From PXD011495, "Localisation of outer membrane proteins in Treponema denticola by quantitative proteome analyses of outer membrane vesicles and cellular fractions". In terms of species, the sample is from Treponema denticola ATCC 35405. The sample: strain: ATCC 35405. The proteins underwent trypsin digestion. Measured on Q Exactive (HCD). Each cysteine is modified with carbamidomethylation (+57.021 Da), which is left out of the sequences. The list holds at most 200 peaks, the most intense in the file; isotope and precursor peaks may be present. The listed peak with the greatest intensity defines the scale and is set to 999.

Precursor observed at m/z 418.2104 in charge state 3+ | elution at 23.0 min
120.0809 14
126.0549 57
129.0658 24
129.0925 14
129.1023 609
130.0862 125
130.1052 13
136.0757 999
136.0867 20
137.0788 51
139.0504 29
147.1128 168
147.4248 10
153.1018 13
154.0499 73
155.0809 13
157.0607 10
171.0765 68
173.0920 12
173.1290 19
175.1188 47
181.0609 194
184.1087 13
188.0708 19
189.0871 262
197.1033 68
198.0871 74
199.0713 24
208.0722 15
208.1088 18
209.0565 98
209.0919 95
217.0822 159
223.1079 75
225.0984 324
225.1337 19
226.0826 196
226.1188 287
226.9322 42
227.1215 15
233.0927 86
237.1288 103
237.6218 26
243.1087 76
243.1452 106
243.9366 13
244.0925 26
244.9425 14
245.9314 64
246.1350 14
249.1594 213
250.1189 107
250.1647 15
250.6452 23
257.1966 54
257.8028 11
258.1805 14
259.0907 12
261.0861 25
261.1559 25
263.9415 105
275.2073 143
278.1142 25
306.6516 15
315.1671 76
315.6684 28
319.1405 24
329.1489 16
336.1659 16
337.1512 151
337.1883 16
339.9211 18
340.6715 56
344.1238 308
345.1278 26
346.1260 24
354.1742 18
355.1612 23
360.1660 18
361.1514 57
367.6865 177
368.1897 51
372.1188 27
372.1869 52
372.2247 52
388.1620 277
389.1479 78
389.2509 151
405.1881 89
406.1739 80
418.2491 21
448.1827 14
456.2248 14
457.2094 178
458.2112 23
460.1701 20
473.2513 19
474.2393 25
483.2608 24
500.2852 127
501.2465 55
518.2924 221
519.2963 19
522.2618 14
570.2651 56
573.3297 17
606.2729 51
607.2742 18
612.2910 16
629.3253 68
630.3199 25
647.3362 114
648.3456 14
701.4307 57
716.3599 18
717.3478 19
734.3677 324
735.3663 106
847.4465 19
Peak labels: y1-H2O at 129.1023, y1-NH3 at 130.0862, y1-H2O 13C at 130.1052, imm Y at 136.0757, imm Y 13C at 137.0788, y1 at 147.1128, int SE-CO at 189.0871, int SE-H2O at 199.0713, int SE at 217.0822, b2-H2O at 225.0984, b2-NH3 at 226.0826, b2 at 243.1087, int NK at 243.1452, int EN at 244.0925, int NY-CO at 250.1189, y4-H2O++ at 250.6452, y2-H2O at 257.1966, y2-NH3 at 258.1805, int EE at 259.0907, y2 at 275.2073, int NY at 278.1142, y5-H2O++ at 315.1671, y5-H2O++ 13C at 315.6684, int SEE at 346.1260, int ENK-H2O at 354.1742, y6++ at 367.6865, y6++ 13C at 368.1897, int ENK at 372.1869, y3-NH3 at 372.2247, b3-H2O at 388.1620, b3-NH3 at 389.1479, y3 at 389.2509, b3 at 406.1739, int SEEN at 460.1701, y4-H2O at 500.2852, b4-H2O at 501.2465, y4 at 518.2924, y4 13C at 519.2963, y5-H2O at 629.3253, y5 at 647.3362, y5 13C at 648.3456, y6-H2O at 716.3599, y6-NH3 at 717.3478, y6 at 734.3677, y6 13C at 735.3663, y7 at 847.4465
Plausible peptides:
1. QNYISEENKK (99%)
Mods: none
Elemental formula: C53H85N15O20
Monoisotopic mass: 1251.6095 Da